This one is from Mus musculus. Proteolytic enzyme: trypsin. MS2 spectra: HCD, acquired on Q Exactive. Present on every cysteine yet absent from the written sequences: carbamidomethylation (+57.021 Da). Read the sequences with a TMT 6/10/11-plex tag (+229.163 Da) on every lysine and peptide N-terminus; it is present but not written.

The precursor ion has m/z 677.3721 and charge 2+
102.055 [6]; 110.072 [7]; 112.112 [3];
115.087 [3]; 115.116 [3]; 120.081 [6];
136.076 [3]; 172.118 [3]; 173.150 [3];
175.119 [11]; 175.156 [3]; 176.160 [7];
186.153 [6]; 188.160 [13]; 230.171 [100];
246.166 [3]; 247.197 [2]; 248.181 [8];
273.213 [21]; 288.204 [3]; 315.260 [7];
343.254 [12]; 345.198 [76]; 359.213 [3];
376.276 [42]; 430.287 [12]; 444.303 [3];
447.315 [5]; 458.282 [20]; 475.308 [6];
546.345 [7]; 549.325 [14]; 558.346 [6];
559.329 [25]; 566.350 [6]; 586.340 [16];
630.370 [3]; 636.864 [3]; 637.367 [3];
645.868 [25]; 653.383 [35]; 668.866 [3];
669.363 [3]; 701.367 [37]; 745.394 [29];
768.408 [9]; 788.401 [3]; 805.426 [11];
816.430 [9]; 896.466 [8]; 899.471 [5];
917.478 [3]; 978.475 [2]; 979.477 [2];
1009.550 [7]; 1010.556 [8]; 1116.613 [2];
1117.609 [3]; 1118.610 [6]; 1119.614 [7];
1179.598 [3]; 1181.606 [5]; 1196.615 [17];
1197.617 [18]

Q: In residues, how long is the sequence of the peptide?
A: It has 7 residues.

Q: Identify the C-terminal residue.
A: Lysine, K.

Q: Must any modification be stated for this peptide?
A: Affirmative: oxidation to kynurenine on W6.

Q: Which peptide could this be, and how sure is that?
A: DIQDSW(+3.99)K
P(correct): 0.90

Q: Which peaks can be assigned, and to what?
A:
376.276,y1+
566.350,y2+
653.383,y3+
768.408,y4+
896.466,y5+
1009.550,y6+
345.198,b1+
458.282,b2+
586.340,b3+
701.367,b4+
788.401,b5+
978.475,b6+
549.325,y2-NH3+
430.287,a2+
558.346,a3+
668.866,precursor-NH3++
230.171,cleaved tag
669.363,precursor-NH3++ isotope
979.477,b6+ isotope
1010.556,y6+ isotope

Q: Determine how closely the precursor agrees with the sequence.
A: Taking 677.3744 as the calculated m/z, the error equals -3.3 ppm.

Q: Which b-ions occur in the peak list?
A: b1, b2, b3, b4, b5 and b6.

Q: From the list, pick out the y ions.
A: y1, y2, y3, y4, y5 and y6.